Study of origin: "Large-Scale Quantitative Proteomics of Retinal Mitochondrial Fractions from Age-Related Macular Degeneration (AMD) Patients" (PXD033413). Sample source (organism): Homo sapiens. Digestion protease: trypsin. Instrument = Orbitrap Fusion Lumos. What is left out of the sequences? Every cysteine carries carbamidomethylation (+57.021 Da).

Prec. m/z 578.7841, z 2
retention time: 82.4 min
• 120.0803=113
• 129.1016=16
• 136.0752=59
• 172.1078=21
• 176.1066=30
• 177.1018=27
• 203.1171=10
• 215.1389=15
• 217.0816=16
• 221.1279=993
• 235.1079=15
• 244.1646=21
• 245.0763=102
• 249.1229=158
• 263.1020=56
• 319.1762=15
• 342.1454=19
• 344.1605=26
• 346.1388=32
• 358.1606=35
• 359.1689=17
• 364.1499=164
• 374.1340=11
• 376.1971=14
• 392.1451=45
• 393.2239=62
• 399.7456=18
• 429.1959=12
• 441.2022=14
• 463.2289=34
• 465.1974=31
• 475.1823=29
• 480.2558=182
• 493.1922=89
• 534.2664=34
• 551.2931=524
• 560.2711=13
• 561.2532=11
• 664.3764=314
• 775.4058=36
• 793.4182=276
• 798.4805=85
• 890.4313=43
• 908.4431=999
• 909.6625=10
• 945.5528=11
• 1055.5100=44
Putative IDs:
- TFDEIASGFR(me), 90%
PTMs: methylation on R10
Observed mass: 1155.554 Da
Stretches of unproven order: G8-R10
Ion assignments: {"Imm-F": 120.0803, "y1-NH3": 172.1078, "int(DE-CO)": 217.0816, "a2": 221.1279, "int(FD-CO)": 235.1079, "int(DE)": 245.0763, "b2": 249.1229, "int(FD)": 263.1020, "y2-NH3": 319.1762, "b3-H2O": 346.1388, "int(DEI)": 358.1606, "b3": 364.1499, "int(FDE-H2O)": 374.1340, "y3-NH3": 376.1971, "int(FDE)": 392.1451, "y3": 393.2239, "int(DEIA)": 429.1959, "y4-NH3": 463.2289, "a4": 465.1974, "b4-H2O": 475.1823, "y4": 480.2558, "b4": 493.1922, "y5-NH3": 534.2664, "y5": 551.2931, "y6": 664.3764, "y7-H2O": 775.4058, "y7": 793.4182, "y8-H2O": 890.4313, "y8": 908.4431, "y9": 1055.5100}